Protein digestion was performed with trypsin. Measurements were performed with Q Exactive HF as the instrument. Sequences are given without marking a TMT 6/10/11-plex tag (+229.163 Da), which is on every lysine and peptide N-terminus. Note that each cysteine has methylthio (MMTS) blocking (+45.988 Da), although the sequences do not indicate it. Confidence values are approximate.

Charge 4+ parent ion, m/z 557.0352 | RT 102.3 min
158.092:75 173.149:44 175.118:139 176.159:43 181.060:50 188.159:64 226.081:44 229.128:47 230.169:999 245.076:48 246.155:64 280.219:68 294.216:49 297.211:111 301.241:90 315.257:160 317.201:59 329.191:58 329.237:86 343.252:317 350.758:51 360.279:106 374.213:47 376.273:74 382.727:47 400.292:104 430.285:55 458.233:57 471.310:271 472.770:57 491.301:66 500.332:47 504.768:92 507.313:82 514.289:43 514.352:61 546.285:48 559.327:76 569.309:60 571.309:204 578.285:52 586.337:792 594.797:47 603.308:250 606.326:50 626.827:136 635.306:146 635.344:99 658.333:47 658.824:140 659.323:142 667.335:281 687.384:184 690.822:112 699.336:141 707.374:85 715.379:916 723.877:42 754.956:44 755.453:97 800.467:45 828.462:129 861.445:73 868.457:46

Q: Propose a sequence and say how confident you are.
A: LQDEIQNM[Oxidation]KEEM[Oxidation]AR (secure)

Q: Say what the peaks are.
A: y1-NH3 158.09 | y1 175.12 | y2-NH3 229.13 | intact tag 230.17 | internal-DE 245.08 | y2 246.16 | a1 315.26 | y3-CH4SO 329.19 | b1 343.25 | y4-CH4SO 458.23 | b2 471.31 | y6-CH4SO^2 472.77 | y6^2 504.77 | y7-CH4SO^2 546.29 | b3-NH3 569.31 | y7^2 578.29 | b3 586.34 | y8-CH4SO^2 603.31 | y8^2 635.31 | y9-CH4SO^2 667.34 | a4 687.38 | y9-NH3^2 690.82 | y9^2 699.34 | b4 715.38 | a5 800.47 | b5 828.46

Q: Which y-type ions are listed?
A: y1, y2, y6, y7, y8 and y9.

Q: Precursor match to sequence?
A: From the calculated m/z, 557.0381, an error of -5.2 ppm follows.

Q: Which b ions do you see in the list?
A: b1, b2, b3, b4 and b5.